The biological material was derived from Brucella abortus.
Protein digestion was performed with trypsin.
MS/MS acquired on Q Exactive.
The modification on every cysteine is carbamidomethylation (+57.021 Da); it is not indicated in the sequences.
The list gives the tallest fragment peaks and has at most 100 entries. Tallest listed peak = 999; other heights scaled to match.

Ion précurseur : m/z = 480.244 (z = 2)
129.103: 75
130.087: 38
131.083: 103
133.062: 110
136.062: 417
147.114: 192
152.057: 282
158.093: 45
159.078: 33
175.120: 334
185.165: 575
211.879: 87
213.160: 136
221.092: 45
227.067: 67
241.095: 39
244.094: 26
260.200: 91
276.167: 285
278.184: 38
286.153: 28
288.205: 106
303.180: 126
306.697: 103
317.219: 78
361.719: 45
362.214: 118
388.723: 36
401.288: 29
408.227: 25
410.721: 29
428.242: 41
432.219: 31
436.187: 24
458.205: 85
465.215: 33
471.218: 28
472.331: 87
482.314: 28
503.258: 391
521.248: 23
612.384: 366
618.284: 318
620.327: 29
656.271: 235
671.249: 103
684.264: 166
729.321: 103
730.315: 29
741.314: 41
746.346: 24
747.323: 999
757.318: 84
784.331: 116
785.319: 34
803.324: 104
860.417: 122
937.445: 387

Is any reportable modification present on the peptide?
Yes - deamidation on N4.

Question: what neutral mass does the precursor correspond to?
958.473 Da, which is the difference m/z − 1.00728 multiplied by 2.

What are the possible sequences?
VIEN(+0.98)AEGAR
Confidence: 99%

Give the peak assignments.
158.093 → y1-NH3
175.120 → y1
185.165 → a2
213.160 → b2
286.153 → y3-NH3
303.180 → y3
432.219 → y4
503.258 → y5
618.284 → y6
729.321 → y7-H2O
747.323 → y7
860.417 → y8

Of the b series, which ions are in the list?
b2.

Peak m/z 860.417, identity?
What appears at m/z 860.417 is y8, namely the last 8 residues (IENAEGAR), charge 1+.